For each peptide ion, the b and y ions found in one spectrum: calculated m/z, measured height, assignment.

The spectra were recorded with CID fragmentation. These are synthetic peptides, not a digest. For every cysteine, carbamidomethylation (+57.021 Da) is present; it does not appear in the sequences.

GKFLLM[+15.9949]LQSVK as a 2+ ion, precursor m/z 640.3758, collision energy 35
186.1237	87	b2
246.1812	30	y2
280.1837	2	b5²⁺
333.1921	441	b3
333.2133	441	y3
353.7014	2	b6²⁺
361.1993	1	y6²⁺
410.2435	7	b7²⁺
417.7413	71	y7²⁺
446.2762	413	b4
461.2718	178	y4
474.2728	22	b8²⁺
474.2834	22	y8²⁺
517.7888	39	b9²⁺
547.8176	164	y9²⁺
559.3602	277	b5
567.3230	62	b10²⁺
574.3559	255	y5
611.8651	29	y10²⁺
706.3956	133	b6
721.3913	599	y6
819.4797	202	b7
834.4753	949	y7
947.5383	999	b8
947.5594	999	y8
1034.5703	78	b9
1094.6278	910	y9
1133.6387	246	b10

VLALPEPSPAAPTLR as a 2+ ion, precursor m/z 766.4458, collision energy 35
213.1598	1	b2
284.1969	172	b3
288.2030	4	y2
363.2189	20	y7²⁺
389.2507	2	y3
397.2809	136	b4
406.7349	2	y8²⁺
455.2613	79	y9²⁺
486.3035	116	y4
494.3337	9	b5
519.7825	3	y10²⁺
557.3406	19	y5
568.3090	484	y11²⁺
623.3763	100	b6
624.8510	124	y12²⁺
628.3777	9	y6
660.3695	59	y13²⁺
716.9116	6	y14²⁺
720.4291	7	b7
725.4304	64	y7
807.4611	23	b8
812.4625	11	y8
904.5139	3	b9
909.5153	341	y9
975.5510	15	b10
1038.5579	23	y10
1046.5880	89	b11
1135.6106	999	y11
1143.6409	2	b12
1244.6885	1	b13
1248.6947	12	y12
1319.7318	14	y13
1357.7726	7	b14
1432.8158	1	y14

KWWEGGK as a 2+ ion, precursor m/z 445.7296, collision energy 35
147.1128	31	y1
204.1343	12	y2
261.1557	212	y3
288.6425	4	y5²⁺
315.1815	33	b2
344.1661	7	b5²⁺
372.6768	27	b6²⁺
381.6821	17	y6²⁺
390.1983	62	y4
501.2609	25	b3
576.2776	459	y5
630.3035	81	b4
687.3250	18	b5
744.3464	59	b6
762.3569	999	y6

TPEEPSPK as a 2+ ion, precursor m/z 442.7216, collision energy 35
147.1128	18	y1
199.1077	119	b2
214.6288	37	y4²⁺
244.1656	136	y2
279.1501	1	y5²⁺
328.1503	51	b3
331.1976	26	y3
343.6714	14	y6²⁺
392.1978	999	y7²⁺
428.2504	330	y4
457.1929	146	b4
554.2457	9	b5
557.2930	90	y5
641.2777	129	b6
686.3356	328	y6
738.3304	10	b7
783.3883	67	y7

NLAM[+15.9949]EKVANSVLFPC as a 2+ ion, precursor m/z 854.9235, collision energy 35
276.1013	432	y2
423.1697	181	y3
437.2286	2	b8²⁺
446.2068	7	b4
494.2500	11	b9²⁺
536.2537	41	y4
575.2494	11	b5
587.3002	12	b11²⁺
632.3237	9	y11²⁺
635.3221	25	y5
643.8423	37	b12²⁺
703.3444	34	b6
705.8414	10	y12²⁺
717.3765	32	b13²⁺
722.3542	33	y6
741.3600	64	y13²⁺
765.9029	45	b14²⁺
797.9020	21	y14²⁺
802.4128	106	b7
836.3971	157	y7
873.4499	56	b8
907.4342	28	y8
987.4928	49	b9
1006.5026	9	y9
1074.5248	34	b10
1134.5975	12	y10
1173.5933	134	b11
1263.6401	7	y11
1286.6772	239	b12
1410.6755	6	y12
1433.7457	999	b13
1481.7126	10	y13
1530.7985	2	b14

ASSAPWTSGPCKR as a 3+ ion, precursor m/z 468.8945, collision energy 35
159.0764	66	b2
175.1190	2	y1
232.1259	1	y3²⁺
246.1084	4	b3
303.2139	1	y2
309.1630	2	y5²⁺
317.1456	28	b4
352.6790	3	y6²⁺
403.2029	1	y7²⁺
414.1983	1	b5
463.2446	139	y3
496.2426	12	y8²⁺
544.7689	443	y9²⁺
560.2973	2	y4
580.2875	110	y10²⁺
600.2776	1	b6
615.7822	10	b12²⁺
617.3188	29	y5
623.8035	999	y11²⁺
667.3195	106	y12²⁺
704.3508	1	y6
788.3574	1	b8
805.3985	1	y7

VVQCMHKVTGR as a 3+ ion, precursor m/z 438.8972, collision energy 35
167.0977	1	y3²⁺
175.1190	15	y1
199.1441	81	b2
232.1404	8	y2
280.6794	27	y5²⁺
327.2027	10	b3
333.1881	25	y3
349.2088	16	y6²⁺
378.1700	4	b6²⁺
414.7291	23	y7²⁺
432.2565	125	y4
442.2175	2	b7²⁺
487.2333	7	b4
491.7517	22	b8²⁺
494.7444	147	y8²⁺
542.2755	7	b9²⁺
558.7737	999	y9²⁺
560.3515	24	y5
570.7863	11	b10²⁺
608.3079	292	y10²⁺
618.2738	2	b5
697.4104	3	y6
755.3327	9	b6
828.4509	2	y7
883.4277	1	b7
988.4815	1	y8

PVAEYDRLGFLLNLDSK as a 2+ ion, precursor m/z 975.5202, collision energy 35
349.1718	123	y3
397.2082	97	b4
462.2558	135	y4
472.7455	17	b8²⁺
475.2713	7	y8²⁺
501.2562	20	b9²⁺
560.2715	113	b5
560.3240	113	y10²⁺
574.7904	96	b10²⁺
576.2988	392	y5
631.3324	116	b11²⁺
638.3746	79	y11²⁺
675.2985	326	b6
687.8745	110	b12²⁺
689.3828	343	y6
695.8881	16	y12²⁺
744.8959	208	b13²⁺
777.4197	123	y13²⁺
801.4379	167	b14²⁺
802.4669	321	y7
831.3995	305	b7
841.9410	135	y14²⁺
877.4596	504	y15²⁺
902.4674	107	b16²⁺
944.4836	435	b8
949.5353	217	y8
1001.5051	227	b9
1006.5568	264	y9
1119.6409	148	y10
1148.5735	550	b10
1261.6576	665	b11
1275.7419	651	y11
1374.7416	830	b12
1390.7689	129	y12
1488.7845	327	b13
1553.8323	143	y13
1601.8687	286	b14
1682.8748	41	y14
1716.8955	999	b15
1753.9119	77	y15
1803.9276	58	b16
1852.9803	4	y16

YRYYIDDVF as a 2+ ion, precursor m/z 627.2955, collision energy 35
265.1547	30	y2
320.1717	18	b2
380.1816	12	y3
380.1949	12	b5²⁺
483.2350	7	b3
495.2086	115	y4
495.2218	115	b7²⁺
544.7560	999	b8²⁺
545.7639	22	y8²⁺
608.2926	21	y5
646.2984	29	b4
759.3824	104	b5
771.3560	3	y6
874.4094	43	b6
934.4193	24	y7
989.4363	125	b7
1088.5048	449	b8
1090.5204	9	y8

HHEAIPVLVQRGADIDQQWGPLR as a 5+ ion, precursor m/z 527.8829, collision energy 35
159.0731	80	b4³⁺
175.1190	34	y1
193.1315	16	y3²⁺
221.6423	30	y4²⁺
229.1187	43	b6³⁺
238.1060	37	b4²⁺
262.1415	12	b7³⁺
275.1251	22	b2
288.2030	30	y2
294.6481	307	b5²⁺
314.6819	171	y5²⁺
343.1745	105	b6²⁺
375.5452	11	b10³⁺
378.7112	132	y6²⁺
385.2558	256	y3
392.7086	173	b7²⁺
404.1677	24	b3
427.5789	35	b11³⁺
442.2773	999	y4
446.5861	574	b12³⁺
449.2507	217	b8²⁺
470.2651	6	b13³⁺
475.2048	644	b4
498.7849	271	b9²⁺
500.2540	262	y8²⁺
504.5953	170	y13³⁺
508.6074	659	b14³⁺
546.3021	126	b15³⁺
547.2815	68	y14³⁺
556.7960	65	y9²⁺
580.3043	68	y15³⁺
584.6444	176	b16³⁺
588.2889	772	b5
614.3094	83	y10²⁺
627.3306	223	b17³⁺
628.3566	838	y5
640.8647	126	b11²⁺
670.0168	601	b18³⁺
678.3387	103	y12²⁺
683.3727	820	y18³⁺
685.3416	100	b6
704.8940	189	b13²⁺
751.0504	20	b20³⁺
756.3893	113	y13²⁺
756.4152	113	y6
762.4075	350	b14²⁺
783.4013	23	b21³⁺
784.4100	52	b7
787.7606	3	y21³⁺
818.9495	279	b15²⁺
820.4186	85	y14²⁺
833.4470	4	y22³⁺
869.9528	12	y15²⁺
876.4630	56	b16²⁺
884.4737	21	y7
897.4941	28	b8
926.4948	30	y16²⁺
940.4923	28	b17²⁺
976.0291	1	y17²⁺
996.5625	11	b9
999.5007	2	y8
1112.5847	1	y9